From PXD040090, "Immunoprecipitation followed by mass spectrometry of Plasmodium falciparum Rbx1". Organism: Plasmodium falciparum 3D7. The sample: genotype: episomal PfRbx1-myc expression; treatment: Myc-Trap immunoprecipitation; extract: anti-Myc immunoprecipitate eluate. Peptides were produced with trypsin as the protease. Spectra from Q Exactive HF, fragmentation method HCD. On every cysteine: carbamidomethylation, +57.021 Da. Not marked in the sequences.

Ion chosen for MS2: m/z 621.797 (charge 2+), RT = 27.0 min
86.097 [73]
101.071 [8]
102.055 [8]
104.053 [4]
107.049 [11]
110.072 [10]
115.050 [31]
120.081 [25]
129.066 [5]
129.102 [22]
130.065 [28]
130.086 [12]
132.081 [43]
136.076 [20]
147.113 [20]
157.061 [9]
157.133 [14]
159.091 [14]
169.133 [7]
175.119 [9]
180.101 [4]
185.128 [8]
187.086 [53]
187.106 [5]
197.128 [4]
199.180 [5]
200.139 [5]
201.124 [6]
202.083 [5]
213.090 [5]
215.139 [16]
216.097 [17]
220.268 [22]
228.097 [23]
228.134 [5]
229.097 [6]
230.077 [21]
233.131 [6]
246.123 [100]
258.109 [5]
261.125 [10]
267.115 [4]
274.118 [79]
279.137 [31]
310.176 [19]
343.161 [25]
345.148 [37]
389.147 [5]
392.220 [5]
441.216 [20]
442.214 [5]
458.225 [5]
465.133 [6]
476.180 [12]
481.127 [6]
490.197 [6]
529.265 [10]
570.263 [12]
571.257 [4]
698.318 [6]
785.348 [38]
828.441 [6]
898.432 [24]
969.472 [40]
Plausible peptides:
1. SWAISQEMYK | 99%
Mods: none
Elemental formula: C56H83N13O17S
Calculated monoisotopic mass: 1241.5751 Da
Backbone bonds with an ion: 8 of 9
Precursor neutral mass: 1241.579 Da
Stretches of unproven order: S1-W2
Assignments:
- 147.113: y1
- 310.176: y2
- 441.216: y3
- 570.263: y4
- 698.318: y5
- 785.348: y6
- 898.432: y7
- 969.472: y8
- 274.118: b2
- 129.102: y1-18
- 130.086: y1-17
- 246.123: a2
- 157.133: int AI-28
- 185.128: int AI
- 201.124: int IS
- 216.097: int SQ
- 258.109: int QE
- 389.147: int QEM
- 458.225: int ISQE
- 476.180: int SQEM
- 86.097: imm L/I
- 101.071: imm Q
- 102.055: imm E
- 104.053: imm M
- 136.076: imm Y
- 159.091: imm W